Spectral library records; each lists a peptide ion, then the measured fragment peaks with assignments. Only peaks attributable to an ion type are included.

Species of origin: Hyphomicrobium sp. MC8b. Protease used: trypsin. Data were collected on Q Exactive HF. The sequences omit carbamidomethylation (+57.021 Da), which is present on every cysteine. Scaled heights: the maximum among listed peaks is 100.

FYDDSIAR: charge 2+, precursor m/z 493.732
86.10 9% = imm. L/I
120.08 100% = imm. F
136.08 66% = imm. Y
158.09 3% = y1-NH3+
175.12 14% = y1+
229.13 8% = y2-NH3+
246.16 3% = y2+
283.14 22% = a2+
300.08 3% = internal DDS-H2O
311.14 1% = b2+
318.09 6% = internal DDS
359.24 1% = y3+
446.27 21% = y4+
561.30 16% = y5+
658.31 3% = y6-H2O+
676.33 27% = y6+
839.39 9% = y7+
Conf.: 99%

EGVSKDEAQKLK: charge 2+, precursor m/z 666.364
129.10 100% = y1-H2O+
130.09 20% = y1-NH3+
147.11 22% = y1+
169.06 4% = b2-H2O+
187.07 39% = b2+
216.13 21% = internal SK
260.20 19% = y2+
268.13 5% = b3-H2O+
286.14 5% = b3+
316.11 4% = internal DEA
355.16 4% = b4-H2O+
388.29 5% = y3+
523.79 5% = y9++
584.79 4% = b11-NH3++
598.28 5% = b6-H2O+
657.36 6% = p-H2O++
831.45 19% = y7+
959.56 4% = y8+
1046.58 19% = y9+
Conf.: 99%

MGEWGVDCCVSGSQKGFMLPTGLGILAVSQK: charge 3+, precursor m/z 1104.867
238.12 5% = internal PTG-H2O
244.11 8% = internal WG
256.13 3% = internal PTG
257.16 8% = y2-H2O+
258.14 6% = y2-NH3+
275.17 6% = y2+
276.06 3% = internal DC
284.20 3% = internal LGI
318.11 29% = b3+
336.14 6% = internal GFM
341.22 8% = internal GLGI
355.14 3% = internal GEW-H2O
355.24 6% = internal GILA
362.20 28% = y3+
369.21 7% = internal LPTG
373.15 7% = internal GEW
430.17 7% = internal GEWG
436.09 3% = internal DCC
443.26 6% = y4-H2O+
461.27 14% = y4+
504.19 6% = b4+
532.31 24% = y5+
539.32 13% = internal PTGLGI
561.21 13% = b5+
592.36 6% = y12++
632.29 3% = a6+
645.39 22% = y6+
660.28 6% = b6+
758.48 6% = y7+
815.50 27% = y8+
928.58 3% = y9+
985.60 18% = y10+
1086.65 12% = y11+
1165.69 6% = y12-H2O+
1183.70 100% = y12+
1296.80 17% = y13+
1427.82 10% = y14+
1760.01 3% = y17+
Conf.: 99%

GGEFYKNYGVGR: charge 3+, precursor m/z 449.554
102.06 41% = imm. E
112.09 9% = imm. R-NH3
115.05 26% = b2+
120.08 65% = imm. F
129.10 100% = internal GV-CO
136.08 95% = imm. Y
157.10 9% = internal GV
158.09 11% = y1-NH3+
159.08 9% = internal GE-CO
175.12 33% = y1+
187.07 11% = internal GE
215.12 13% = y2-NH3+
232.14 26% = y2+
244.09 12% = b3+
249.12 6% = internal EF-CO
250.12 2% = internal NY-CO
277.12 3% = internal EF
278.11 3% = internal NY
292.17 4% = internal YK
331.21 16% = y3+
335.14 3% = internal NYG
388.23 49% = y4+
388.71 2% = y7-NH3++
406.21 3% = internal YKN
551.29 23% = y5+
648.31 11% = y6-NH3+
665.34 40% = y6+
776.41 4% = y7-NH3+
793.43 16% = y7+
Conf.: 99%

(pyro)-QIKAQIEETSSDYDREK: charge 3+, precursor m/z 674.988
197.13 29% = a2+
258.15 21% = y2-H2O+
276.15 21% = y2+
424.25 40% = b4+
432.25 66% = y3+
552.31 97% = b5+
665.40 34% = b6+
710.35 78% = y5+
794.44 23% = b7+
825.37 27% = y6+
912.40 91% = y7+
999.44 100% = y8+
1100.48 23% = y9+
Conf.: 90%

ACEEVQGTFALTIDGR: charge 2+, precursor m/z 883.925
133.04 7% = imm. C(cam)
158.09 7% = y1-NH3+
175.12 39% = y1+
232.07 47% = b2+
232.14 96% = y2+
347.17 7% = y3+
357.18 8% = internal EVQ
358.16 9% = internal EEV
361.12 23% = b3+
419.12 14% = internal CEE
490.16 14% = b4+
561.30 35% = y5+
674.37 9% = y6+
745.42 11% = y7+
892.48 29% = y8+
993.53 24% = y9+
1050.56 100% = y10+
1161.59 36% = y11-NH3+
1178.61 70% = y11+
1277.68 32% = y12+
Conf.: 99%